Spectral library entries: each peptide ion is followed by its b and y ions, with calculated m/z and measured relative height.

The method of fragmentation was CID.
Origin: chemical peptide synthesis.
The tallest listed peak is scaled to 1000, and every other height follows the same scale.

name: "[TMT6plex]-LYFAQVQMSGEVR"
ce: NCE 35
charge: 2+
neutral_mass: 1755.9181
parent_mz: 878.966
data:
  852.482: 1000  # b5
  343.254: 643  # b1
  1251.615: 643  # y11
  1414.678: 643  # y12
  1104.547: 571  # y10
  506.318: 500  # b2
  806.383: 500  # y7
  951.550: 500  # b6
  1079.609: 500  # b7
  653.386: 428  # b3
  1033.510: 357  # y9
  678.324: 286  # y6
  724.423: 286  # b4
  1483.745: 286  # b11
  1582.814: 286  # b12
  274.187: 214  # y2
  905.451: 214  # y8
  547.283: 143  # y5
  626.311: 143  # y11(2+)
  1210.649: 143  # b8
  1297.681: 143  # b9
  460.251: 71  # y4
  707.843: 71  # y12(2+)

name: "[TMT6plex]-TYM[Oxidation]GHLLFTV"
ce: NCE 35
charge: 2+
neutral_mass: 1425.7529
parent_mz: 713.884
data:
  531.286: 1000  # b7(2+)
  604.820: 960  # b8(2+)
  474.744: 660  # b6(2+)
  418.202: 300  # b5(2+)
  655.344: 190  # b9(2+)
  948.481: 140  # b6
  835.397: 120  # b5
  1061.565: 100  # b7
  641.317: 70  # b3
  698.338: 30  # b4
  366.202: 20  # y3
  592.370: 20  # y5
  479.286: 10  # y4
  494.281: 10  # b2

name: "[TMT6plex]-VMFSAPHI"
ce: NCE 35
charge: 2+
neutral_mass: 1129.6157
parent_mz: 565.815
data:
  765.417: 1000  # b5
  500.268: 930  # b7(2+)
  366.214: 350  # y3
  694.380: 130  # b4
  862.469: 130  # b6
  269.161: 110  # y2
  437.251: 110  # y4
  524.283: 100  # y5
  460.279: 70  # b2
  607.348: 50  # b3
  671.351: 50  # y6
  329.239: 40  # b1
  802.392: 30  # y7
  999.528: 30  # b7
  336.179: 20  # y6(2+)
  401.699: 20  # y7(2+)

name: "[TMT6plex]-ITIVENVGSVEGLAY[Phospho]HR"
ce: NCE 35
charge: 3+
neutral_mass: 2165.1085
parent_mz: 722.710
data:
  796.350: 1000  # y6
  899.540: 750  # b6
  626.245: 710  # y4
  656.454: 680  # b4
  998.608: 630  # b7
  555.208: 490  # y3
  785.497: 480  # b5
  584.761: 450  # y10(2+)
  925.393: 450  # y7
  691.317: 400  # y12(2+)
  557.386: 360  # b3
  1168.515: 350  # y10
  556.250: 290  # y9(2+)
  739.329: 250  # y5
  996.506: 230  # b16(2+)
  1055.630: 220  # b8
  1142.662: 210  # b9
  398.679: 190  # y6(2+)
  343.254: 170  # b1
  463.200: 150  # y7(2+)
  512.734: 140  # y8(2+)
  1024.461: 140  # y8
  634.295: 130  # y11(2+)
  1111.493: 130  # y9
  444.302: 120  # b2
  1241.730: 100  # b10
  912.438: 90  # y16(2+)
  312.178: 80  # y2
  1370.773: 80  # b11
  313.626: 60  # y4(2+)
  861.914: 60  # y15(2+)
  755.838: 40  # y13(2+)
  370.168: 30  # y5(2+)
  805.372: 30  # y14(2+)
  1427.794: 20  # b12

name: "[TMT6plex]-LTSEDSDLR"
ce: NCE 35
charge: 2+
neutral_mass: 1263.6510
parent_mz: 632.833
data:
  977.462: 1000  # b7
  288.203: 790  # y2
  775.404: 250  # b5
  490.262: 170  # y4
  660.377: 50  # b4
  922.411: 40  # y8
  343.254: 30  # b1
  605.289: 30  # y5
  1090.547: 30  # b8
  444.302: 20  # b2
  821.364: 10  # y7
  862.436: 10  # b6

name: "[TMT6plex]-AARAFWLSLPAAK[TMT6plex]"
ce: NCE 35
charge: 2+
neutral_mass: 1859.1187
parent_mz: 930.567
data:
  615.403: 1000  # y4
  1245.731: 630  # b9
  376.276: 530  # y1
  815.519: 370  # y6
  1484.858: 360  # b12
  447.313: 220  # y2
  728.487: 190  # y5
  1114.682: 180  # y8
  746.451: 150  # b5
  1045.615: 150  # b7
  1413.820: 150  # b11
  742.932: 120  # b12(2+)
  1132.646: 120  # b8
  631.379: 110  # y9(2+)
  1261.751: 110  # y9
  707.414: 90  # b11(2+)
  528.346: 80  # b3
  671.895: 80  # b10(2+)
  1332.788: 70  # y10
  518.350: 50  # y3
  623.369: 50  # b9(2+)
  744.948: 50  # y11(2+)
  301.207: 30  # b1
  372.244: 30  # b2
  523.311: 30  # b7(2+)
  557.845: 30  # y8(2+)
  780.467: 30  # y12(2+)
  599.383: 20  # b4
  932.530: 20  # b6
  666.898: 10  # y10(2+)
  1342.783: 10  # b10

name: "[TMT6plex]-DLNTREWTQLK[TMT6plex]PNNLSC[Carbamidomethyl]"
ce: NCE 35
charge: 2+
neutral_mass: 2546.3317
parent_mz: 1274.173
data:
  1102.078: 1000  # y16(2+)
  922.525: 500  # b11(2+)
  1844.043: 310  # b11
  1085.094: 240  # b14(2+)
  1141.636: 240  # b15(2+)
  1061.561: 180  # y7
  1486.785: 170  # b10
  704.303: 130  # y6
  1185.152: 130  # b16(2+)
  1028.073: 100  # b13(2+)
  958.516: 80  # b6
  1174.645: 70  # y8
  1373.701: 70  # b9
  1144.595: 60  # b7
  1403.751: 60  # y10
  1589.831: 50  # y11
  572.324: 40  # b3
  829.473: 40  # b5
  1245.642: 40  # b8
  687.354: 30  # b9(2+)
  971.052: 30  # b12(2+)
  988.515: 30  # y14(2+)
  1045.536: 30  # y15(2+)
  1302.704: 30  # y9
  1718.873: 20  # y12
  458.281: 10  # b2
  673.372: 10  # b4

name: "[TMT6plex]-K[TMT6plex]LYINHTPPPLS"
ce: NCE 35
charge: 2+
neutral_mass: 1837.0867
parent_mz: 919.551
data:
  1328.809: 1000  # b7
  510.292: 690  # y5
  413.239: 210  # y4
  867.029: 190  # b11(2+)
  1227.761: 120  # b6
  810.487: 70  # b10(2+)
  664.908: 60  # b7(2+)
  976.660: 40  # b4
  1090.703: 40  # b5
  316.187: 30  # y3
  587.428: 30  # b1
  611.340: 30  # y6
  614.384: 30  # b6(2+)
  700.512: 30  # b2
  713.435: 30  # b8(2+)
  863.576: 30  # b3
  761.961: 20  # b9(2+)
  748.399: 10  # y7
  862.442: 10  # y8
  1251.673: 10  # y11